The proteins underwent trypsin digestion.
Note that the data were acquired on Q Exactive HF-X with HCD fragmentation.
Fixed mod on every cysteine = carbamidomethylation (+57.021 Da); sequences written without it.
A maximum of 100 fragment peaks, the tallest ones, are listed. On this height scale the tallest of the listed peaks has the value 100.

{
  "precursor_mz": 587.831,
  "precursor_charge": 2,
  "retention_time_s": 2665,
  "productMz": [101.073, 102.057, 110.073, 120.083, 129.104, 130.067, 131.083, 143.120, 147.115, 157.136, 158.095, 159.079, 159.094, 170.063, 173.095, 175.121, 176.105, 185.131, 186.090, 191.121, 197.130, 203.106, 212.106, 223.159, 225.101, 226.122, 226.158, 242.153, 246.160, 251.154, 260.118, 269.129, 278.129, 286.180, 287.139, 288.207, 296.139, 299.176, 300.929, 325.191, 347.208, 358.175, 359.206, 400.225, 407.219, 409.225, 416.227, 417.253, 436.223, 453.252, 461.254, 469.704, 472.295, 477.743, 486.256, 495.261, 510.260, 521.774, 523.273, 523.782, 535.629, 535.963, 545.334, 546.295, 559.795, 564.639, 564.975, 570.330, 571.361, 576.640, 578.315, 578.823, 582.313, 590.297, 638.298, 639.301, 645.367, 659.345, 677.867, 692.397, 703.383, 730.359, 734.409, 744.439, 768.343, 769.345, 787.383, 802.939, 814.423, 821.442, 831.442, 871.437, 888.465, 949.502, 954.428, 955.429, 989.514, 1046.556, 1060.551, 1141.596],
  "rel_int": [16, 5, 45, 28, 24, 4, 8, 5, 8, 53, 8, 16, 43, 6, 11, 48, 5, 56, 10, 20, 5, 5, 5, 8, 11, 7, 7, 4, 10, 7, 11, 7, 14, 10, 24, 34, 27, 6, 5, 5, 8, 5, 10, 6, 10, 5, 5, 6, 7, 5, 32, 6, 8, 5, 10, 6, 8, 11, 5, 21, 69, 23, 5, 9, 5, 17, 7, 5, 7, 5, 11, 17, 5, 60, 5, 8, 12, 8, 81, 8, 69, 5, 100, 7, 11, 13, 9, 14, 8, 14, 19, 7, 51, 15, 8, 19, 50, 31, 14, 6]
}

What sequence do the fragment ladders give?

Precursor neutral mass is 1173.647 Da (m/z 587.831, charge state 2+).

y ladder (C-terminus first), start = water + proton (19.018):
y1 175.121: +156.103 = R
y2 288.207: +113.086 = L/I
y ion 692.397: +404.190 = an unassigned stretch
y ion 821.442: +129.045 = E
y ion 949.502: +128.060 = Q
y ion 1046.556: +97.054 = P
From the last y ion up to MH+: 128.10 = K

Together the steps give KPQE[404.190 Da]LR, with each open stretch written as its mass. L is written for L/I.

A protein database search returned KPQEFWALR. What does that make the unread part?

The gap of 404.190 is FWA, calculated 404.185.
The peptide's calculated mass is 1173.629 Da.

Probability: 0.99
Annotated peaks: y1 +R 175.121 | y2 +L 288.207 | y5 +FWA 692.397 | y6 +E 821.442 | y7 +Q 949.502 | y8 +P 1046.556 | y8 2+ 523.782 | b2 +KP 226.158 | y1-NH3 158.095 | precursor-H2O 2+ 578.823 | immonium Q 101.073 | immonium E 102.057 | immonium F 120.083 | immonium W 159.094